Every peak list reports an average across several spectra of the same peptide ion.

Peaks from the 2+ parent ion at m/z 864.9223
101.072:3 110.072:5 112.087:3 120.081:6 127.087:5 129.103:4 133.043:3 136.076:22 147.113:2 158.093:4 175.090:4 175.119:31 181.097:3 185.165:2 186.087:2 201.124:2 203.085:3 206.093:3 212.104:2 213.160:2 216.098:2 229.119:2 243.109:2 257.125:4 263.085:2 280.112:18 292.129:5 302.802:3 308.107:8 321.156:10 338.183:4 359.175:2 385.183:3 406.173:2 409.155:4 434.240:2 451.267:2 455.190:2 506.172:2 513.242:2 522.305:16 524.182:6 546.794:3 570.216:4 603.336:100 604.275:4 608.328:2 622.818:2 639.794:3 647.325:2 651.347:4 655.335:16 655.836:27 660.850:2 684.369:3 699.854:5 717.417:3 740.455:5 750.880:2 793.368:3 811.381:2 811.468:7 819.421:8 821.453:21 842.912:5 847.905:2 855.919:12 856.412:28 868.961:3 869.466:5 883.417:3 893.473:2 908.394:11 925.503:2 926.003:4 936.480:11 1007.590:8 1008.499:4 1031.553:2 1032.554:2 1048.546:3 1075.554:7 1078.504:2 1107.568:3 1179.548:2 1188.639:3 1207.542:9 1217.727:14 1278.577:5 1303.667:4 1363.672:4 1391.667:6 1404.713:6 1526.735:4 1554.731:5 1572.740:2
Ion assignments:
175.119: y_1 +R
338.183: y_2 +Y
451.267: y_3 +L
522.305: y_4 +A
651.347: y_5 +E
821.453: y_7 +GI
936.480: y_8 +D
546.794: y_9++ +R
603.336: y_10++ +I
660.850: y_11++ +D
308.107: b_2 +C[+57.0215]F
409.155: b_3 +T
524.182: b_4 +D
793.368: b_6 +IR
908.394: b_7 +D
1078.504: b_9 +GI
1207.542: b_10 +E
604.275: b_10++
1278.577: b_11 +A
639.794: b_11++
1391.667: b_12 +L
1554.731: b_13 +Y
158.093: y_1-NH3
321.156: y_2-NH3
434.240: y_3-NH3
1075.554: y_9-NH3
1188.639: y_10-NH3
1303.667: y_11-NH3
1404.713: y_12-NH3
506.172: b_4-H2O
133.043: a_1
280.112: a_2
1179.548: a_10
1363.672: a_12
1526.735: a_13
855.919: p-H2O++
856.412: p-NH3++
201.124: int. DI-CO
229.119: int. DI
112.087: imm(R-NH3)
120.081: imm(F)
136.076: imm(Y)
Peptide: C[+57.0215]FTDIRDGIEALYR
Certainty: very strong, 99%
Mods: carbamidomethylation on C1 | Molecular formula: C75H117N21O24S | Calculated mass: 1727.8301 Da | Bonds covered: 11 of 13 | From protein: Bifunctional polymyxin resistance protein ArnA (arnA, P77398) | Protein positions: 536-549

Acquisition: The biological material was derived from Escherichia coli. Note that fragmentation was by HCD.